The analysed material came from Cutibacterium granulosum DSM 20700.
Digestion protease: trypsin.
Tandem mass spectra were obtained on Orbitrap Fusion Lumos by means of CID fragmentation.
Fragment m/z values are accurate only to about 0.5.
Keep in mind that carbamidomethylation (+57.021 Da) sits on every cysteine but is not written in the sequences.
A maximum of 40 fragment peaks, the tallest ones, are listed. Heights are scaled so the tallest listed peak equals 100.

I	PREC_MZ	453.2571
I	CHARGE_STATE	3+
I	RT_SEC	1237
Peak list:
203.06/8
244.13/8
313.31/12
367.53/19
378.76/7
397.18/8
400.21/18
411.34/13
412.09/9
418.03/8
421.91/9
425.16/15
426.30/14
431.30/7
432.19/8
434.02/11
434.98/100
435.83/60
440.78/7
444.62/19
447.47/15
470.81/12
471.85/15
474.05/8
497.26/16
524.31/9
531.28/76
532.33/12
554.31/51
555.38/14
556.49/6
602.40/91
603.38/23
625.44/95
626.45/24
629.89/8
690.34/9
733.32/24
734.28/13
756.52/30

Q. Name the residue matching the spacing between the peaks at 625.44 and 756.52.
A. Observed difference: 131.08. Matching residue: methionine (M). Residue mass: 131.04.

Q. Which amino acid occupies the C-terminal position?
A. It is lysine (K).

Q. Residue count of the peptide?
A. 13 residues in total.

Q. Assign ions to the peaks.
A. 244.13: y2, 313.31: b7²⁺, 378.76: b8²⁺, 400.21: y3, 431.30: y8²⁺, 447.47: p-H2O³⁺, 470.81: b10-H2O²⁺, 497.26: b5, 531.28: y4, 532.33: y4+i, 554.31: b6, 555.38: b6+i, 602.40: y5, 603.38: y5+i, 625.44: b7, 626.45: b7+i, 733.32: y6, 734.28: y6+i, 756.52: b8

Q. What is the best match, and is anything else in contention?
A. RVAVAGAMAMRPK
Match confidence: 99%

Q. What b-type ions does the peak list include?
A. b5, b6, b7 and b8.

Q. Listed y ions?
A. y2, y3, y4, y5, y6 and y8.

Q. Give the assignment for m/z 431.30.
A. That peak, m/z 431.30, is y8²⁺: the last 8 residues (GAMAMRPK), charge 2+.

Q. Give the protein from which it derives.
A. ABC transporter ATP-binding protein (H641_08862, U1GAH5), residues 239 to 251 (other genes whose proteins hold it: 1).